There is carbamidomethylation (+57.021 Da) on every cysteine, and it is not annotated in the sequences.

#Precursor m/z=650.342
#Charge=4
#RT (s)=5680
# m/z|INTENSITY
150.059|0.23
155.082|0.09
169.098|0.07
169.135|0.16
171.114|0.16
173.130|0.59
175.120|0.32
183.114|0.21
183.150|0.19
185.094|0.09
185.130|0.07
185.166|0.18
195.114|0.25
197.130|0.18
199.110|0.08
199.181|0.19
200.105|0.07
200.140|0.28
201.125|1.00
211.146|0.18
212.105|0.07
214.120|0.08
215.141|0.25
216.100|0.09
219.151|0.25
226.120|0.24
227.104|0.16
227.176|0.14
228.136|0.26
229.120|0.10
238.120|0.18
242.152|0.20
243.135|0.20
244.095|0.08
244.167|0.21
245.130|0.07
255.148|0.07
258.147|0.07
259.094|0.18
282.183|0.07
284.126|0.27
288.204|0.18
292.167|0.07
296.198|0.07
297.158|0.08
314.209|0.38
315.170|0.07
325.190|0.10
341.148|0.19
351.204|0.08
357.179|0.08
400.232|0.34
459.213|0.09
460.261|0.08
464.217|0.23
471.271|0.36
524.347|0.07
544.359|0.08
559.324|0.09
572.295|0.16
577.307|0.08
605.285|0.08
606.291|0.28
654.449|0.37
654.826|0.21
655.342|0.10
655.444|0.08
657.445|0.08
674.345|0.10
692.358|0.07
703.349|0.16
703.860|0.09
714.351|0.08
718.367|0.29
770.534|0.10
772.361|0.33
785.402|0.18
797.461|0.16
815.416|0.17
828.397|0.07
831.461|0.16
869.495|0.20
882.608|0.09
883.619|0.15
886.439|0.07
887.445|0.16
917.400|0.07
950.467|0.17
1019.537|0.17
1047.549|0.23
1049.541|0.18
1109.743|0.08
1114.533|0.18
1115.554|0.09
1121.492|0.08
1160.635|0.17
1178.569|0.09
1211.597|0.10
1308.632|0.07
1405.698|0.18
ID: SLEEILNSIPPPPPPAMTNEAGAPR (almost certain, 99%)
Cleavages seen: 13 of 24; From protein: Structural maintenance of chromosomes protein 4 (SMC4, Q9NTJ3); Protein positions: 57-81; Organism: Homo sapiens; Measured neutral mass: 2597.339 Da; Stretches of unproven order: S1-L2, L6-S8, I9-P11, P15-M17, N19-E20, G22-P24
Interpreted peaks: 173.130 [a2], 175.120 [y1], 183.114 [b2-H2O], 200.105 [internal-AGA], 201.125 [b2], 226.120 [internal-GAP], 255.148 [y2-NH3], 292.167 [internal-PPP], 297.158 [internal-AGAP], 315.170 [internal-LNS], 400.232 [y4], 459.213 [b4], 460.261 [internal-PPPPA], 471.271 [y5], 572.295 [b5], 606.291 [y12^2+], 654.826 [y13^2+], 703.349 [y14^2+], 714.351 [y7], 815.416 [y8], 886.439 [b8], 1114.533 [y11], 1211.597 [y12], 1308.632 [y13], 1405.698 [y14]

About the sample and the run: Source organism: Homo sapiens. Sample conditions: extract: multiplexed inhibitor bead enrichment, on-bead trypsin digestion; method: Q Exactive LC-MS/MS. Proteolytic enzyme: trypsin. Fragmentation method: HCD.